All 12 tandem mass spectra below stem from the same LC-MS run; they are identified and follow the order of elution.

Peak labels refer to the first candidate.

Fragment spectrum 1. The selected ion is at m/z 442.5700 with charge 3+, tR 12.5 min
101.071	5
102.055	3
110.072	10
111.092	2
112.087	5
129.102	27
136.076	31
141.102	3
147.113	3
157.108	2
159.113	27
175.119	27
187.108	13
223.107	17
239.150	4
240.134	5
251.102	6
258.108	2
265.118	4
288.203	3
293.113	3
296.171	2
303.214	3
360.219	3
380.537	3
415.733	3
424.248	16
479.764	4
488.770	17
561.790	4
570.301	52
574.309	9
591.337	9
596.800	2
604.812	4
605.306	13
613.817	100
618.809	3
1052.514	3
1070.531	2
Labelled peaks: 175.119 [y1+ +R] | 591.337 [y4+ +PYR] | 296.171 [y4++] | 360.219 [y5++ +K] | 424.248 [y6++ +Q] | 488.770 [y7++ +E] | 570.301 [y8++ +Y] | 380.537 [y8+++] | 613.817 [y9++ +S] | 187.108 [b2+ +VS] | 157.108 [y1-H2O+] | 574.309 [y4-NH3+] | 415.733 [y6-NH3++] | 479.764 [y7-H2O++] | 561.790 [y8-NH3++] | 604.812 [y9-H2O++] | 605.306 [y9-NH3++] | 159.113 [a2+] | 223.107 [int SY-CO] | 251.102 [int SY] | 258.108 [int EQ] | 265.118 [int YE-CO] | 293.113 [int YE] | 101.071 [immonium Q] | 102.055 [immonium E] | 112.087 [immonium R-NH3] | 136.076 [immonium Y]
Leading candidate: VSYEQKPYRR (99%)
PTMs: none | Measured neutral mass: 1324.688 Da | Stretches of unproven order: P7-R9

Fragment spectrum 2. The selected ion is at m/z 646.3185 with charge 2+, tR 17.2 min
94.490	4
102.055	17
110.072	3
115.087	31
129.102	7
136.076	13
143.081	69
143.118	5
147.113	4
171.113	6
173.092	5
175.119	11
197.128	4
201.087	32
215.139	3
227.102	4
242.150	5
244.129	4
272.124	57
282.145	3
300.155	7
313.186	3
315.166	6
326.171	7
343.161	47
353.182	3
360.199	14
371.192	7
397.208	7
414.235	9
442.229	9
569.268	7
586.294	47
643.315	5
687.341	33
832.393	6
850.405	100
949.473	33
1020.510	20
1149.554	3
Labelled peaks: 175.119 [y1+ +R] | 360.199 [y3+ +GQ] | 586.294 [y5+ +PE] | 687.341 [y6+ +T] | 850.405 [y7+ +Y] | 949.473 [y8+ +V] | 1020.510 [y9+ +A] | 1149.554 [y10+ +E] | 143.081 [b2+ +AA] | 272.124 [b3+ +E] | 343.161 [b4+ +A] | 442.229 [b5+ +V] | 569.268 [y5-NH3+] | 832.393 [y7-H2O+] | 115.087 [a2+] | 244.129 [a3+] | 315.166 [a4+] | 414.235 [a5+] | 143.118 [int AV-CO] | 171.113 [int AV] | 173.092 [int AE-CO] | 201.087 [int AE] | 227.102 [int PE] | 282.145 [int EAV-H2O] | 300.155 [int EAV] | 371.192 [int AEAV] | 102.055 [immonium E] | 136.076 [immonium Y]
Leading candidate: AAEAVYTPEGQR (99%)
PTMs: none | Measured neutral mass: 1290.622 Da | Stretches of unproven order: P8-E9, G10-Q11

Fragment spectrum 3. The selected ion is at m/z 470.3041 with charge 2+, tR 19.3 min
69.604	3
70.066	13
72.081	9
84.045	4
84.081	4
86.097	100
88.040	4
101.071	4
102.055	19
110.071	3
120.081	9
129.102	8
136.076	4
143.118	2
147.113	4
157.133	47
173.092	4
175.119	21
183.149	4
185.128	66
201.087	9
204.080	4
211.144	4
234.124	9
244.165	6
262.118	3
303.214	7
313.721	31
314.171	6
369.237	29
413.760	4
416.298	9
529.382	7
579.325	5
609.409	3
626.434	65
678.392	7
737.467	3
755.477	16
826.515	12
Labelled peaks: 175.119 [y1+ +R] | 303.214 [y2+ +K] | 416.298 [y3+ +L] | 529.382 [y4+ +L] | 626.434 [y5+ +P] | 313.721 [y5++] | 755.477 [y6+ +E] | 826.515 [y7+ +A] | 413.760 [y7++] | 185.128 [b2+ +LA] | 314.171 [b3+ +E] | 609.409 [y5-NH3+] | 737.467 [y6-H2O+] | 369.237 [y6-H2O++] | 157.133 [a2+] | 173.092 [int AE-CO] | 183.149 [int PL-CO] | 201.087 [int AE] | 211.144 [int PL] | 70.066 [immonium P] | 84.045 [immonium E-H2O] | 84.081 [immonium K-NH3] | 86.097 [immonium L/I] | 102.055 [immonium E]
Leading candidate: LAEPLLKR (99%)
PTMs: none | Measured neutral mass: 938.594 Da | Stretches of unproven order: none

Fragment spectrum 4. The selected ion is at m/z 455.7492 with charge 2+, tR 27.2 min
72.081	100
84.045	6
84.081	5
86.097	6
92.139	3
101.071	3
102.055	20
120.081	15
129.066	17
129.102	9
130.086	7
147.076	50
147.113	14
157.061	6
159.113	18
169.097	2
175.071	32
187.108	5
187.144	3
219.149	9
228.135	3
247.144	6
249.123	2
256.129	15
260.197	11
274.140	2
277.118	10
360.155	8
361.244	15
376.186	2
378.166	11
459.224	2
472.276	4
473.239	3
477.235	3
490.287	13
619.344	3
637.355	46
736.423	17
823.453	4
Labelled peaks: 147.113 [y1+ +K] | 260.197 [y2+ +L] | 361.244 [y3+ +T] | 490.287 [y4+ +E] | 637.355 [y5+ +F] | 736.423 [y6+ +V] | 823.453 [y7+ +S] | 175.071 [b2+ +SS] | 274.140 [b3+ +V] | 129.102 [y1-H2O+] | 130.086 [y1-NH3+] | 472.276 [y4-H2O+] | 619.344 [y5-H2O+] | 157.061 [b2-H2O+] | 256.129 [b3-H2O+] | 147.076 [a2+] | 159.113 [int SV-CO] | 169.097 [int SV-H2O] | 187.108 [int SV] | 219.149 [int VF-CO] | 247.144 [int VF] | 249.123 [int FE-CO] | 277.118 [int FE] | 360.155 [int FET-H2O] | 376.186 [int VFE] | 378.166 [int FET] | 477.235 [int VFET] | 72.081 [immonium V] | 84.045 [immonium E-H2O] | 84.081 [immonium K-NH3] | 86.097 [immonium L/I] | 102.055 [immonium E] | 120.081 [immonium F]
Leading candidate: SSVFETLK (99%)
PTMs: none | Measured neutral mass: 909.484 Da | Stretches of unproven order: none

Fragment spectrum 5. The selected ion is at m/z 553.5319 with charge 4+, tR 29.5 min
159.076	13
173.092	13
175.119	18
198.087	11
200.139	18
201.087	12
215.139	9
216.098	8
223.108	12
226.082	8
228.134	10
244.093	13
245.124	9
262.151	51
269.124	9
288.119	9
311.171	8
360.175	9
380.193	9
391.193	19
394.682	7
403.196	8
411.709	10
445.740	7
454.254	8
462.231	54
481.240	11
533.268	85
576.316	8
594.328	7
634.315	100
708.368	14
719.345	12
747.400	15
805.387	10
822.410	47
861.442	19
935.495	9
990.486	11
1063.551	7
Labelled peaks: 175.119 [y1+ +R] | 262.151 [y2+ +S] | 391.193 [y3+ +E] | 462.231 [y4+ +A] | 533.268 [y5+ +A] | 634.315 [y6+ +T] | 747.400 [y7+ +L] | 861.442 [y8+ +N] | 990.486 [y9+ +E] | 380.193 [b3+ +LEH] | 481.240 [b4+ +T] | 594.328 [b5+ +I] | 708.368 [b6+ +N] | 822.410 [b7+ +N] | 411.709 [b7++] | 935.495 [b8+ +L] | 1063.551 [b10+ +GA] | 245.124 [y2-NH3+] | 223.108 [y4-NH3++] | 576.316 [b5-H2O+] | 805.387 [b7-NH3+] | 403.196 [b7-NH3++] | 215.139 [a2+] | 159.076 [int AS] | 173.092 [int TA] | 198.087 [int GAS-H2O] | 200.139 [int IN-CO] | 201.087 [int AE] | 216.098 [int GAS] | 226.082 [int EN-H2O] | 228.134 [int IN] | 244.093 [int EN] | 288.119 [int SAE]
Leading candidate: LEHTINNLGASAENLTAAESR (99%)
PTMs: none | Measured neutral mass: 2210.098 Da | Stretches of unproven order: L1-H3, G9-A10, S11-A12

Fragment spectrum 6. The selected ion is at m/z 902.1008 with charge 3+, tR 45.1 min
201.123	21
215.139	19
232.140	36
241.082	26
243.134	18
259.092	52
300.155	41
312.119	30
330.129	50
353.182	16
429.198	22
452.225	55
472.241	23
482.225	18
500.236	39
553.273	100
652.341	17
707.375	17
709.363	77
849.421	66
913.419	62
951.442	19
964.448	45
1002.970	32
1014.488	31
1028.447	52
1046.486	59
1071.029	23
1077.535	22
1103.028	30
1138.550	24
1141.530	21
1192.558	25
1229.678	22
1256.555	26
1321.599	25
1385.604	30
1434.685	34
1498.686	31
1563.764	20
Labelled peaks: 232.140 [y2+ +GR] | 452.225 [y4+ +GY] | 553.273 [y5+ +T] | 652.341 [y6+ +V] | 709.363 [y7+ +G] | 913.419 [y9+ +GM[+15.9949]] | 1028.447 [y10+ +D] | 1141.530 [y11+ +I] | 1256.555 [y12+ +D] | 1385.604 [y13+ +E] | 1498.686 [y14+ +L] | 1002.970 [y19++] | 1046.486 [y20++ +S] | 1103.028 [y21++ +L] | 1138.550 [y22++ +A] | 300.155 [b3+ +GIE] | 429.198 [b4+ +E] | 500.236 [b5+ +A] | 1563.764 [b15+] | 849.421 [y9-CH4SO+] | 964.448 [y10-CH4SO+] | 1077.535 [y11-CH4SO+] | 1192.558 [y12-CH4SO+] | 1321.599 [y13-CH4SO+] | 1434.685 [y14-CH4SO+] | 1014.488 [y20-CH4SO++] | 1071.029 [y21-CH4SO++] | 482.225 [b5-H2O+] | 472.241 [a5+] | 201.123 [int LS] | 215.139 [int IE-CO] | 241.082 [int EE-H2O] | 243.134 [int IE] | 259.092 [int EE] | 312.119 [int EEA-H2O] | 330.129 [int EEA]
Leading candidate: GIEEALSGTGYKLEDIDGM[+15.9949]GVTGYGR (99%)
PTMs: oxidation on M19 | Measured neutral mass: 2703.281 Da | Stretches of unproven order: G1-E3, G8-K12, G18-M19, G23-Y24, G25-R26

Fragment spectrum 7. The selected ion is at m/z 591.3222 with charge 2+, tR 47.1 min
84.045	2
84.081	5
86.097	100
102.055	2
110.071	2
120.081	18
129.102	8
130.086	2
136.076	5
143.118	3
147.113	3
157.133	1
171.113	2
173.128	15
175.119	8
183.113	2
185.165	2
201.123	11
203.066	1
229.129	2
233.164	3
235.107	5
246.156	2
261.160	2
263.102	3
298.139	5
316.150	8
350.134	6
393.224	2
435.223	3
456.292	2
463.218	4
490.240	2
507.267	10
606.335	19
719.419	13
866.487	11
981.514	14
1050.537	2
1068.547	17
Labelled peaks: 175.119 [y1+ +R] | 246.156 [y2+ +A] | 393.224 [y3+ +F] | 507.267 [y4+ +N] | 606.335 [y5+ +V] | 719.419 [y6+ +L] | 866.487 [y7+ +F] | 981.514 [y8+ +D] | 1068.547 [y9+ +S] | 201.123 [b2+ +IS] | 316.150 [b3+ +D] | 463.218 [b4+ +F] | 229.129 [y2-NH3+] | 490.240 [y4-NH3+] | 1050.537 [y9-H2O+] | 183.113 [b2-H2O+] | 298.139 [b3-H2O+] | 173.128 [a2+] | 435.223 [a4+] | 203.066 [int SD] | 233.164 [int FL-CO] | 235.107 [int DF-CO] | 261.160 [int FL] | 263.102 [int DF] | 350.134 [int SDF] | 86.097 [immonium L/I] | 120.081 [immonium F]
Leading candidate: ISDFLVNFAR (99%)
PTMs: none | Measured neutral mass: 1180.630 Da | Stretches of unproven order: none

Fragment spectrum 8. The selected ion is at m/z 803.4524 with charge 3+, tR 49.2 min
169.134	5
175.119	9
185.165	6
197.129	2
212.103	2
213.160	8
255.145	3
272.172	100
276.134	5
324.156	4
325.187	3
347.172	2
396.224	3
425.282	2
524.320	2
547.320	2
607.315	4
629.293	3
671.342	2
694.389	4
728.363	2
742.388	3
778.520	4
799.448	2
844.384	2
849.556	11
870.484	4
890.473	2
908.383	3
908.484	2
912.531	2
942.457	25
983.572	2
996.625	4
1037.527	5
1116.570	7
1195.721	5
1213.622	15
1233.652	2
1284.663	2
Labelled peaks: 175.119 [y1+ +R] | 272.172 [y2+ +P] | 890.473 [y8+] | 1116.570 [y10+ +PE] | 1213.622 [y11+ +P] | 607.315 [y11++] | 1284.663 [y12+ +A] | 213.160 [b2+ +VL] | 778.520 [b7+] | 849.556 [b8+ +A] | 425.282 [b8++] | 996.625 [b9+ +F] | 1195.721 [b11+ +QA] | 255.145 [y2-NH3+] | 185.165 [a2+] | 212.103 [int PN] | 276.134 [int FQ] | 324.156 [int PPE] | 325.187 [int PNL] | 347.172 [int AFQ] | 396.224 [int PNLA] | 629.293 [int PPESFA]
Leading candidate: VLIKPNLAFQAPPESFAVVDPR (90%)
PTMs: none | Measured neutral mass: 2407.335 Da | Stretches of unproven order: V1-L2, I3-L7, P13-E14, S15-D20

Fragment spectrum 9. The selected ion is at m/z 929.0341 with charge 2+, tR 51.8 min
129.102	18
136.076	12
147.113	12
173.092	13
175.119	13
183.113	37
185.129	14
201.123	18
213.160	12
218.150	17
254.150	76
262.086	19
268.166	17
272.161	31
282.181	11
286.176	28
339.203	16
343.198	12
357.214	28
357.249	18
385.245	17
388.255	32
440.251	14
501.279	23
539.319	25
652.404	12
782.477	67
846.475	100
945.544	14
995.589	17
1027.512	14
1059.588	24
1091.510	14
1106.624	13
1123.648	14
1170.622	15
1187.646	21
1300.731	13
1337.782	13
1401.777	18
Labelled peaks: 147.113 [y1+ +K] | 218.150 [y2+ +A] | 388.255 [y4+ +GL] | 846.475 [y8+] | 945.544 [y9+ +V] | 1059.588 [y10+ +N] | 1187.646 [y11+ +Q] | 1300.731 [y12+ +L] | 1401.777 [y13+ +T] | 201.123 [b2+ +VT] | 272.161 [b3+ +A] | 385.245 [b4+ +L] | 129.102 [y1-H2O+] | 782.477 [y8-CH4SO+] | 995.589 [y10-CH4SO+] | 1123.648 [y11-CH4SO+] | 1170.622 [y11-NH3+] | 1337.782 [y13-CH4SO+] | 183.113 [b2-H2O+] | 254.150 [b3-H2O+] | 539.319 [b6-H2O+] | 652.404 [b7-H2O+] | 357.249 [a4+] | 173.092 [int TA] | 185.129 [int AL] | 268.166 [int TAL-H2O] | 286.176 [int TAL] | 343.198 [int TLQ] | 357.214 [int TALA]
Leading candidate: VTALATLQNVPM[+15.9949]TLGLAK (99%)
PTMs: oxidation on M12 | Measured neutral mass: 1856.054 Da | Stretches of unproven order: V1-T2, P11-L14, G15-L16

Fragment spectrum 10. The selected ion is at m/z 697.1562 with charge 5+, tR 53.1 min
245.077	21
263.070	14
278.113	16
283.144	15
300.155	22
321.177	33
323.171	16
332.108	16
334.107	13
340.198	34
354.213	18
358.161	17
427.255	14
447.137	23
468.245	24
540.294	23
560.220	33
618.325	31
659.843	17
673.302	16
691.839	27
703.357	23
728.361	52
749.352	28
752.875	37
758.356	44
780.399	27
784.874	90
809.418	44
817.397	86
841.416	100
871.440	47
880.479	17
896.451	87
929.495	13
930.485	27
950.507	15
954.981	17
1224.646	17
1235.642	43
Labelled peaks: 321.177 [y3+ +SSK] | 468.245 [y4+ +F] | 728.361 [y6+ +PY] | 896.451 [y8+ +PA] | 1235.642 [y11+ +PNK] | 618.325 [y11++] | 691.839 [y12++ +M[+15.9949]] | 749.352 [y13++ +D] | 784.874 [y14++ +A] | 841.416 [y15++ +L] | 954.981 [y17++ +NI] | 427.255 [b4+] | 758.356 [b7+ +ESD] | 871.440 [b8+ +I] | 1224.646 [b11+ +PKQ] | 659.843 [y12-CH4SO++] | 752.875 [y14-CH4SO++] | 809.418 [y15-CH4SO++] | 245.077 [int DE] | 263.070 [int DM[+15.9949]] | 278.113 [int YN] | 300.155 [int LAD] | 332.108 [int DES] | 334.107 [int ADM[+15.9949]] | 340.198 [int PNK] | 354.213 [int PKQ] | 358.161 [int LDE] | 447.137 [int DESD] | 540.294 [int PKQW] | 703.357 [int PKQWY] | 817.397 [int PKQWYN]
Leading candidate: VVLDESDIPKQWYNILADM[+15.9949]PNKPAPYFSSK (90%)
PTMs: oxidation on M19 | Measured neutral mass: 3480.745 Da | Stretches of unproven order: V1-D4, E5-D7, P9-Q11, W12-Y13, N14-I15, P20-K22, P23-A24, P25-Y26, S28-K30

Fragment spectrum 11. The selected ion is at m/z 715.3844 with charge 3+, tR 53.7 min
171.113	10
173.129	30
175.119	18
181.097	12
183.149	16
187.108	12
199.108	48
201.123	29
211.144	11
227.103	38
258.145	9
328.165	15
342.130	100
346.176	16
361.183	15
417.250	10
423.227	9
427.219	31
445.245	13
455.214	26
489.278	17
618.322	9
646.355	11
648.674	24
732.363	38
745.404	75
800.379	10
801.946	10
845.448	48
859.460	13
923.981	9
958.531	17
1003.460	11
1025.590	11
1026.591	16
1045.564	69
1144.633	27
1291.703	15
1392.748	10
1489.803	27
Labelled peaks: 175.119 [y1+ +R] | 361.183 [y3+ +GE] | 181.097 [y3++] | 489.278 [y4+ +K] | 618.322 [y5+ +E] | 732.363 [y6+ +N] | 845.448 [y7+ +L] | 423.227 [y7++] | 958.531 [y8+ +I] | 1045.564 [y9+ +S] | 1144.633 [y10+ +V] | 1291.703 [y11+ +F] | 646.355 [y11++] | 1392.748 [y12+ +T] | 1489.803 [y13+ +P] | 745.404 [y13++] | 801.946 [y14++ +L] | 859.460 [y15++ +D] | 923.981 [y16++ +E] | 648.674 [y17+++ +P] | 201.123 [b2+ +LS] | 427.219 [b4+ +PE] | 173.129 [a2+] | 171.113 [int PT-CO] | 183.149 [int LP-CO] | 187.108 [int VS] | 199.108 [int PT] | 211.144 [int LP] | 227.103 [int PE] | 258.145 [int EK] | 328.165 [int PTF-H2O] | 342.130 [int PED] | 346.176 [int PTF] | 445.245 [int PTFV] | 455.214 [int PEDL]
Leading candidate: LSPEDLPTFVSILNEKGER (99%)
PTMs: none | Measured neutral mass: 2143.131 Da | Stretches of unproven order: L1-S2, G17-E18

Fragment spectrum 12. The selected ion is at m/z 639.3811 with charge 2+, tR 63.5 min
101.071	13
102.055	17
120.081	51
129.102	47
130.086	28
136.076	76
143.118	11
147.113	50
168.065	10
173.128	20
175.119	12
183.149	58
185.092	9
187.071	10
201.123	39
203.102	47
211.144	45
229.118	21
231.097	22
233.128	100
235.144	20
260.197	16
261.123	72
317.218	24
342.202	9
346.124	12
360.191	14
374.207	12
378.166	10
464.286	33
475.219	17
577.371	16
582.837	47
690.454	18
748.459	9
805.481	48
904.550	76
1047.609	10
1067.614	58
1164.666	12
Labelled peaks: 147.113 [y1+ +K] | 260.197 [y2+ +I] | 317.218 [y3+ +G] | 464.286 [y4+ +F] | 577.371 [y5+ +L] | 690.454 [y6+ +I] | 805.481 [y7+ +D] | 904.550 [y8+ +V] | 1067.614 [y9+ +Y] | 1164.666 [y10+ +P] | 582.837 [y10++] | 211.144 [b2+ +LP] | 374.207 [b3+ +Y] | 129.102 [y1-H2O+] | 130.086 [y1-NH3+] | 183.149 [a2+] | 201.123 [int DI-CO] | 229.118 [int DI] | 233.128 [int PY-CO] | 261.123 [int PY] | 342.202 [int DIL] | 360.191 [int PYV] | 378.166 [int YVD] | 475.219 [int PYVD] | 120.081 [immonium F] | 136.076 [immonium Y]
Leading candidate: LPYVDILFGIK (99%)
PTMs: none | Measured neutral mass: 1276.748 Da | Stretches of unproven order: none

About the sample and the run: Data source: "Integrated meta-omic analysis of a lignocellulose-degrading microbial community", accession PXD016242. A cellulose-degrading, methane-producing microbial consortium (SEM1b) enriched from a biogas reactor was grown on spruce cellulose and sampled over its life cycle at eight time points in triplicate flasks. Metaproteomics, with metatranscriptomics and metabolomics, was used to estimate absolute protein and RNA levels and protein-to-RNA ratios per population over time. Recorded for this sample: organism: SEM1b microbial consortium (Ruminiclostridium thermocellum, Coprothermobacter proteolyticus, Methanothermobacter thermautotrophicus and others); material: cells from culture; medium: spruce cellulose medium; time: 23 h. The proteins were cleaved with trypsin. Spectra from Q Exactive, fragmentation method HCD.